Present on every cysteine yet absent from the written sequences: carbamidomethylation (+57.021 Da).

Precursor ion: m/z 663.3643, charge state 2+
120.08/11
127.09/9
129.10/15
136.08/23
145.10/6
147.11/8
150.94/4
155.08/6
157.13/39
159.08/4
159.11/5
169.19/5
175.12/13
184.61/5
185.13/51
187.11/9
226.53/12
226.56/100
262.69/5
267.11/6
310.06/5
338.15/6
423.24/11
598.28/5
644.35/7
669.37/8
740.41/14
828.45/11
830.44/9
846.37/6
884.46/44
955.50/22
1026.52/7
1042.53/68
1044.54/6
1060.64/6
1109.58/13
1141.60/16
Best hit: ALVSAGSAFVTFR 99%
Mods: none
Molecular formula: C61H96N16O17
Precursor mass error: +0.1 ppm
Bonds covered: 8 of 12
Protein match: Prohibitin (FOMPIDRAFT_1021898, S8EGB5)
Annotation: 175.12 is y1, 423.24 is y3, 669.37 is y5, 740.41 is y6, 884.46 is y8, 955.50 is y9, 1042.53 is y10, 1141.60 is y11, 185.13 is b2, 157.13 is a2, 159.08 is SA internal, 159.11 is VS-CO internal, 187.11 is VS internal, 120.08 is imm F

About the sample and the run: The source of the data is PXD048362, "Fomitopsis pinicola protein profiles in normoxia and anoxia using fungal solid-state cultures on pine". Organism of origin: Fomitopsis pinicola. The enzyme used for digestion was trypsin. MS instrument: Orbitrap Exploris 480.